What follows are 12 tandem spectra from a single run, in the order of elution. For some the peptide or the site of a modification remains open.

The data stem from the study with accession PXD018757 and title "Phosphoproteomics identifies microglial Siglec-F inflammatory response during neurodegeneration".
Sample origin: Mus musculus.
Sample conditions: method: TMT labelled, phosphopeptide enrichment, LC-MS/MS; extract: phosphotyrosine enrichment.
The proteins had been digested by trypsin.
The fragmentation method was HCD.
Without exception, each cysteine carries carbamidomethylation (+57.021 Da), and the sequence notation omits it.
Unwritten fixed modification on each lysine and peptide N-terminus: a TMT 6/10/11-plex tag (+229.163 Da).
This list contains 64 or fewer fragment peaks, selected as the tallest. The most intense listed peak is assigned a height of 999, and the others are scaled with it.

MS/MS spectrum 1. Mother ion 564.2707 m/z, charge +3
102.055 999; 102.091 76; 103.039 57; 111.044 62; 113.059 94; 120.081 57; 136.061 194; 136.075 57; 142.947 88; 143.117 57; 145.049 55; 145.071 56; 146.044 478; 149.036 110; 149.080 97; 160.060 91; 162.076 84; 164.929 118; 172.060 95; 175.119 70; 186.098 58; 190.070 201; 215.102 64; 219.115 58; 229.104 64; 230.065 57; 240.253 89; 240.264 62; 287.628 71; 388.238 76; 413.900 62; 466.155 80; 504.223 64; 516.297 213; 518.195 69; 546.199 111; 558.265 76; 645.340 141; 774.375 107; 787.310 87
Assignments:
- 175.119: y_1
- 287.628: y_3^2
- 388.238: b_2
- 516.297: b_3
- 645.340: b_4
- 774.375: b_5
- 787.310: y_5-NH3
- 558.265: p-H2O^3
- 102.055: Imm-E
- 136.075: Imm-Y
Interpretation: SAQEEITEY(+79.97)RR
Estimated probability: 0.98
Formula: C65[13C]4H113N19[15N]O27P
Calculated monoisotopic mass: 1689.7926 Da
Precursor error: -1.4 ppm
Bonds covered: 6 of 10
Taxon: Mus musculus

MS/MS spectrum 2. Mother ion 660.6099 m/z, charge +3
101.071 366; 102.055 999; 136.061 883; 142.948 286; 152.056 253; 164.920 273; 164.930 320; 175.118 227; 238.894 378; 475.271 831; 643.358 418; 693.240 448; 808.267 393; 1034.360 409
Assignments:
- 175.118: y_1
- 693.240: y_5
- 808.267: y_6
- 1034.360: y_8
- 475.271: b_3
- 643.358: b_5
- 102.055: Imm-E
Interpretation: ASSPAESSPEDSGY(+79.97)MR
Estimated probability: 0.90
Formula: C75[13C]4H124N20[15N]O34PS
Calculated monoisotopic mass: 1978.8182 Da
Precursor error: -5.2 ppm
Bonds covered: 6 of 15
Taxon: Mus musculus

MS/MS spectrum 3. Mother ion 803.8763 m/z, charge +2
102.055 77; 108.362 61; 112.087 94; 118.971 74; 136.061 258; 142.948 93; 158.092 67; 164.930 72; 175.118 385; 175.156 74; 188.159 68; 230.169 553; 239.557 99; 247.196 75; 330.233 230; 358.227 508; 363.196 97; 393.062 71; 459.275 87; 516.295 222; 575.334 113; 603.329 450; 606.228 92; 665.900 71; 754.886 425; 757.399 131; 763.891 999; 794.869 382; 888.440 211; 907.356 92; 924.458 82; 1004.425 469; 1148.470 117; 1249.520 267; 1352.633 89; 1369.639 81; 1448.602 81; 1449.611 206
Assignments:
- 175.118: y_1
- 363.196: y_3
- 606.228: y_4
- 1004.425: y_8
- 1148.470: y_10
- 1249.520: y_11
- 358.227: b_1
- 459.275: b_2
- 516.295: b_3
- 603.329: b_4
- 757.399: b_6
- 888.440: b_7
- 158.092: y_1-NH3
- 330.233: a_1
- 575.334: a_4
- 754.886: p-H3PO4^2
- 794.869: p-H2O^2
- 112.087: Imm-R-NH3
- 230.169: tag ion
Interpretation: QTGSPGMIY(+79.97)STR
Estimated probability: 0.99
Formula: C62[13C]4H109N17[15N]O24PS
Calculated monoisotopic mass: 1605.7425 Da
Precursor error: -2.8 ppm
Bonds covered: 9 of 11
Taxon: Mus musculus

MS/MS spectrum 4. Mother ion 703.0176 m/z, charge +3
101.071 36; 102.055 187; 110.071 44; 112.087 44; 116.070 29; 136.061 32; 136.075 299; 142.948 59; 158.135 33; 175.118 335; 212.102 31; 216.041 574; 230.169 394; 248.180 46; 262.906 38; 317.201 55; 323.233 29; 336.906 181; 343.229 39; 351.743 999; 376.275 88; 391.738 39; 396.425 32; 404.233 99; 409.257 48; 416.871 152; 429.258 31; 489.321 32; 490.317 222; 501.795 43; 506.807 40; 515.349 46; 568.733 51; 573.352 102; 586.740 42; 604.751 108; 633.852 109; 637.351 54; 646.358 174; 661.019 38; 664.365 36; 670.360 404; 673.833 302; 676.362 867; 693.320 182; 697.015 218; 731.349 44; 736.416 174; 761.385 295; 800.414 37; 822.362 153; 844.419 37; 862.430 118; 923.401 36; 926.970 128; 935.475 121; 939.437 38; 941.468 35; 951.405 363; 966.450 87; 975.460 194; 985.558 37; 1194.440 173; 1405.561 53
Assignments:
- 175.118: y_1
- 323.233: y_3^2
- 351.743: y_4^2
- 409.257: y_5^2
- 501.795: y_8^2
- 673.833: y_10^2
- 731.349: y_11^2
- 317.201: b_1
- 404.233: b_2
- 646.358: b_4
- 761.385: b_5
- 862.430: b_6
- 1405.561: b_11
- 515.349: y_2-NH3
- 343.229: y_4-NH3^2
- 429.258: y_6-NH3^2
- 985.558: y_8-NH3
- 844.419: b_6-H2O
- 489.321: a_3
- 670.360: p-H3PO4^3
- 697.015: p-H2O^3
- 102.055: Imm-E
- 112.087: Imm-R-NH3
- 136.075: Imm-Y
- 216.041: Imm-Y(ph)
- 230.169: tag ion
Interpretation: SSLEDTY(+79.97)GAGDGLKR
Estimated probability: 0.99
Formula: C81[13C]8H146N21[15N]2O33P
Calculated monoisotopic mass: 2106.0400 Da
Precursor error: -4.3 ppm
Bonds covered: 10 of 14
Taxon: Mus musculus

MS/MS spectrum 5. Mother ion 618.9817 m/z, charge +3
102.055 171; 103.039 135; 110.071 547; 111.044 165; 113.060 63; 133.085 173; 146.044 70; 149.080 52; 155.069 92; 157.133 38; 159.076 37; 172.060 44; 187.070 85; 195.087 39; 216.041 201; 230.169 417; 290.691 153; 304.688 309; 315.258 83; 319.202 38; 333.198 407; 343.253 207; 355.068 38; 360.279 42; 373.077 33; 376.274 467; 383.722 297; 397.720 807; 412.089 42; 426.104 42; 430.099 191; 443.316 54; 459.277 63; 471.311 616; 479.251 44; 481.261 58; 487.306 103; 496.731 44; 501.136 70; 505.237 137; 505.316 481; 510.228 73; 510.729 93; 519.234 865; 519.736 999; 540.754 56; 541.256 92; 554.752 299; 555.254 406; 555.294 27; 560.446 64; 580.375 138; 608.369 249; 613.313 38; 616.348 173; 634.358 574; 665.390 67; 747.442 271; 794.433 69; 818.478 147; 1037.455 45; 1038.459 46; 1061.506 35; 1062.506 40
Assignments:
- 376.274: y_1
- 505.316: y_2
- 634.358: y_3
- 747.442: y_4
- 818.478: y_5
- 1061.506: y_6
- 343.253: b_1
- 471.311: b_2
- 608.369: b_3
- 304.688: b_3^2
- 665.390: b_4
- 333.198: b_4^2
- 794.433: b_5
- 397.720: b_5^2
- 1037.455: b_6
- 519.234: b_6^2
- 554.752: b_7^2
- 487.306: y_2-H2O
- 616.348: y_3-H2O
- 510.228: b_6-H2O^2
- 315.258: a_1
- 443.316: a_2
- 580.375: a_3
- 613.313: p-NH3^3
- 159.076: internal GE-CO
- 187.070: internal GE
- 195.087: internal HG
- 355.068: internal EY(+79.97)-H2O
- 373.077: internal EY(+79.97)
- 412.089: internal GEY(+79.97)-H2O
- 430.099: internal GEY(+79.97)
- 501.136: internal GEY(+79.97)A
- 102.055: Imm-E
- 110.071: Imm-H
- 216.041: Imm-Y(ph)
- 230.169: tag ion
- 510.729: b_6-H2O^2 iso1
- 519.736: b_6^2 iso1
- 555.254: b_7^2 iso1
- 1038.459: b_6 iso1
- 1062.506: y_6 iso1
Interpretation: IQHGEY(+79.97)ALEEK
Estimated probability: 0.99
Formula: C74[13C]8H130N17[15N]2O27P
Calculated monoisotopic mass: 1853.9330 Da
Precursor error: -5.3 ppm
Bonds covered: 10 of 10
Taxon: Mus musculus

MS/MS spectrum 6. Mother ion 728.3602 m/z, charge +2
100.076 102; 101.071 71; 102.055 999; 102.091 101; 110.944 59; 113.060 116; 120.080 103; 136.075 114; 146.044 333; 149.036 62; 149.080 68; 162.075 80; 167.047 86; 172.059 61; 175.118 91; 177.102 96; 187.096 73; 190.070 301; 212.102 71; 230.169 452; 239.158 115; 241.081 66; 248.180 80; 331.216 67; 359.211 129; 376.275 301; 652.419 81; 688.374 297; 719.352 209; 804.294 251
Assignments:
- 376.275: y_1
- 652.419: y_3
- 359.211: b_1
- 804.294: b_4
- 331.216: a_1
- 719.352: p-H2O^2
- 102.055: Imm-E
- 136.075: Imm-Y
- 230.169: tag ion
Interpretation: ESY(+79.97)DYLK
Estimated probability: 0.90
Formula: C58[13C]8H101N10[15N]2O22P
Calculated monoisotopic mass: 1454.7100 Da
Precursor error: -2.9 ppm
Bonds covered: 3 of 6
Taxon: Mus musculus

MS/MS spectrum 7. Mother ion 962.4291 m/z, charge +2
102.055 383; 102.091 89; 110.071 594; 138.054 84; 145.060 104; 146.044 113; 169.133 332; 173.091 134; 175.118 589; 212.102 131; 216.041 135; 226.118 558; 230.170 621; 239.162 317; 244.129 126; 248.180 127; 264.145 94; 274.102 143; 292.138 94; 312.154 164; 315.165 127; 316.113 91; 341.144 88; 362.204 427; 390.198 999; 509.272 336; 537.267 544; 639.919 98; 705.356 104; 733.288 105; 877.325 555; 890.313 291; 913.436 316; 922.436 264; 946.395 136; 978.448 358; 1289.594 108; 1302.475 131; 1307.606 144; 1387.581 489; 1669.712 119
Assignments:
- 175.118: y_1
- 733.288: y_5
- 946.395: y_7
- 1387.581: y_12
- 390.198: b_1
- 537.267: b_2
- 705.356: b_4
- 978.448: b_7
- 362.204: a_1
- 509.272: a_2
- 913.436: p-H3PO4^2
- 274.102: internal ASD
- 102.055: Imm-E
- 216.041: Imm-Y(ph)
- 230.170: tag ion
Interpretation: CFPAASDVNSVY(+79.97)ER
Estimated probability: 0.90
Formula: C77[13C]4H124N20[15N]O29PS
Calculated monoisotopic mass: 1922.8437 Da
Precursor error: -0.0 ppm
Bonds covered: 6 of 13
Taxon: Mus musculus

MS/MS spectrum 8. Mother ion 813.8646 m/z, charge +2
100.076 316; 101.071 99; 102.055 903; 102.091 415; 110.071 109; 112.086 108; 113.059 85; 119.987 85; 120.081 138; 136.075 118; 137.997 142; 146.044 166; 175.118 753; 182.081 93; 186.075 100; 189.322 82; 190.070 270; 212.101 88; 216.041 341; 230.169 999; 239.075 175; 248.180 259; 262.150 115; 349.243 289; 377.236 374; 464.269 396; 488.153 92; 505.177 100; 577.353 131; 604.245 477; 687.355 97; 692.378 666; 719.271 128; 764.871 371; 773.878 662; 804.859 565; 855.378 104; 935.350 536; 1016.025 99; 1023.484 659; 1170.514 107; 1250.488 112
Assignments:
- 175.118: y_1
- 262.150: y_2
- 505.177: y_3
- 604.245: y_4
- 719.271: y_5
- 935.350: y_7
- 1250.488: y_10
- 377.236: b_1
- 464.269: b_2
- 577.353: b_3
- 692.378: b_4
- 1023.484: b_7
- 488.153: y_3-NH3
- 349.243: a_1
- 764.871: p-H3PO4^2
- 804.859: p-H2O^2
- 102.055: Imm-E
- 112.086: Imm-R-NH3
- 120.081: Imm-F
- 136.075: Imm-Y
- 216.041: Imm-Y(ph)
- 230.169: tag ion
Interpretation: FSLDSEDVY(+79.97)SR
Estimated probability: 0.99
Formula: C65[13C]4H105N15[15N]O27P
Calculated monoisotopic mass: 1625.7177 Da
Precursor error: -1.9 ppm
Bonds covered: 9 of 10
Taxon: Mus musculus

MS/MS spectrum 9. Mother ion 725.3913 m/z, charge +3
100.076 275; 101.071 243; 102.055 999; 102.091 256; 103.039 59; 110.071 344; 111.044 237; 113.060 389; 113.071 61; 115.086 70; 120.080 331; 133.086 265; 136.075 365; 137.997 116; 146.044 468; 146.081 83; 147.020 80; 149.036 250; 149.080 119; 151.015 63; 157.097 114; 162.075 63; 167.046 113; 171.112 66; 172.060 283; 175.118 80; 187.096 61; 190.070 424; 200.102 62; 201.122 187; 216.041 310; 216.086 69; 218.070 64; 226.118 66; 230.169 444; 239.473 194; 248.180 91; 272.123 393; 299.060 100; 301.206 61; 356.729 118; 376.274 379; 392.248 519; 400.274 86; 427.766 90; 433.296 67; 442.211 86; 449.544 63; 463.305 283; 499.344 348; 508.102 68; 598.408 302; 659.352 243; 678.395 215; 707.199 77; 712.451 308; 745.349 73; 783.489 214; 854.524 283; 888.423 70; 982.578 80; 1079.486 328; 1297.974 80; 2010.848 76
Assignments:
- 376.274: y_1
- 463.305: y_2
- 678.395: y_4
- 1079.486: y_7
- 301.206: b_1
- 400.274: b_2
- 499.344: b_3
- 598.408: b_4
- 712.451: b_5
- 783.489: b_6
- 854.524: b_7
- 982.578: b_8
- 101.071: Imm-Q
- 136.075: Imm-Y
- 216.041: Imm-Y(ph)
- 230.169: tag ion
Interpretation: AVVVNAAQLASY(+79.97)SQSK
Estimated probability: 0.95
Formula: C87[13C]8H159N22[15N]2O31P
Calculated monoisotopic mass: 2173.1550 Da
Precursor error: -1.3 ppm
Bonds covered: 12 of 15
Taxon: Mus musculus

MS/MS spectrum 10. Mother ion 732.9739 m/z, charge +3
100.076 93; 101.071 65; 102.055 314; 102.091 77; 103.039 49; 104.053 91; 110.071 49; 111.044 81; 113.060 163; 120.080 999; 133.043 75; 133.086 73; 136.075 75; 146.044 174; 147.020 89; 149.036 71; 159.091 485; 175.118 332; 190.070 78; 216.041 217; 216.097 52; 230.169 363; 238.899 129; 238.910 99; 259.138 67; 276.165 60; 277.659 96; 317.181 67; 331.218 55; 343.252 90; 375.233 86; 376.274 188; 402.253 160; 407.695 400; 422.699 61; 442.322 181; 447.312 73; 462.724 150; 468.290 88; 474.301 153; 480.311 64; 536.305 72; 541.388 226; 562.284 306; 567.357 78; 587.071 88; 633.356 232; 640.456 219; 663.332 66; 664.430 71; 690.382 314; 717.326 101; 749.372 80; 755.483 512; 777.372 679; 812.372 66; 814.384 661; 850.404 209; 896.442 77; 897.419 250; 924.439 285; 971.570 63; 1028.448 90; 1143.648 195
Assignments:
- 175.118: y_1
- 276.165: y_2
- 375.233: y_3
- 474.301: y_4
- 717.326: y_5
- 814.384: y_6
- 407.695: y_6^2
- 331.218: b_1
- 402.253: b_2
- 562.284: b_3
- 663.332: b_4
- 777.372: b_5
- 924.439: b_6
- 259.138: y_2-NH3
- 897.419: y_7-H3PO4
- 1028.448: y_8-H3PO4
- 896.442: a_6
- 216.097: internal TN
- 104.053: Imm-M
- 120.080: Imm-F
- 133.043: Imm-C(cam)
- 136.075: Imm-Y
- 216.041: Imm-Y(ph)
- 230.169: tag ion
Interpretation: TACTNFM(+15.99)MT(+79.97)PY(+79.97)VVTR
Estimated probability: 0.80
Also possible: TACTNFMM(+15.99)T(+79.97)PY(+79.97)VVTR (prob. 0.15)
Taxon: Mus musculus

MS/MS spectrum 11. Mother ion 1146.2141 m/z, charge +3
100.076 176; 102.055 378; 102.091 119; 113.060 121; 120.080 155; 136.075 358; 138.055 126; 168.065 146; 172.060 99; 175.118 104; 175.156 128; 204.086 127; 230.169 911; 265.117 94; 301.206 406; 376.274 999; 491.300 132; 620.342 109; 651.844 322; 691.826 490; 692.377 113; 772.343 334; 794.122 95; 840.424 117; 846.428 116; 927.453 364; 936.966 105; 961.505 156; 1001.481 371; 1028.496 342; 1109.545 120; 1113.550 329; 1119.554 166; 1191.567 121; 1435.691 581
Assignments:
- 376.274: y_1
- 491.300: y_2
- 620.342: y_3
- 840.424: y_5
- 927.453: y_6
- 1028.496: y_7
- 1191.567: y_8
- 1435.691: y_10
- 301.206: b_1
- 772.343: b_4
- 691.826: b_9^2
- 936.966: b_13^2
- 1001.481: b_14^2
- 846.428: b_12-H2O^2
- 265.117: internal TY
- 102.055: Imm-E
- 120.080: Imm-F
- 136.075: Imm-Y
- 230.169: tag ion
Interpretation: AIY(+79.97)DIERPDLITYEPFYTSGYEDK
Estimated probability: 0.85
Formula: C150[13C]8H233N30[15N]2O51P
Calculated monoisotopic mass: 3435.6569 Da
Precursor error: -10.6 ppm
Bonds covered: 12 of 23
Taxon: Mus musculus

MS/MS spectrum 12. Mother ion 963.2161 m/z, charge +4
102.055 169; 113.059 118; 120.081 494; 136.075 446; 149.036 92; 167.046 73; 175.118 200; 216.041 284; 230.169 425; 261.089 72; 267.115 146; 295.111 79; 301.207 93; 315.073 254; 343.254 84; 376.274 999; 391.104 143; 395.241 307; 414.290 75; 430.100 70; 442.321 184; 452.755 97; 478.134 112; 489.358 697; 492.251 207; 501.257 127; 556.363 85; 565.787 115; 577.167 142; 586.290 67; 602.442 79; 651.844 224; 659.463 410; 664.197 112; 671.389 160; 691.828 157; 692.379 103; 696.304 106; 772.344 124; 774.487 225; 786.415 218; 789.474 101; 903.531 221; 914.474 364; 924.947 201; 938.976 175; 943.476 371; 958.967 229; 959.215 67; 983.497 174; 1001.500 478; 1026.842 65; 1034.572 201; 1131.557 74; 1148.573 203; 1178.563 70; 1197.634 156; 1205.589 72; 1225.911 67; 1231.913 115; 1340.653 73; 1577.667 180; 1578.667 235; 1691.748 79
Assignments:
- 175.118: y_1
- 789.474: y_4
- 395.241: y_4^2
- 452.755: y_5^2
- 1340.653: y_9
- 924.947: y_13^2
- 1026.842: y_23^3
- 301.207: b_1
- 414.290: b_2
- 772.344: b_4
- 691.828: b_9^2
- 1225.911: b_26^3
- 958.967: p-NH3^4
- 102.055: Imm-E
- 120.081: Imm-F
- 136.075: Imm-Y
- 216.041: Imm-Y(ph)
- 230.169: tag ion
- 959.215: p-NH3^4 iso1
Interpretation: AIY(+79.97)DIERPDLITYEPFYTSGYEDKQER
Estimated probability: 0.80
Also possible: AIYDIERPDLITY(+79.97)EPFYTSGYEDKQER (prob. 0.05)
Taxon: Mus musculus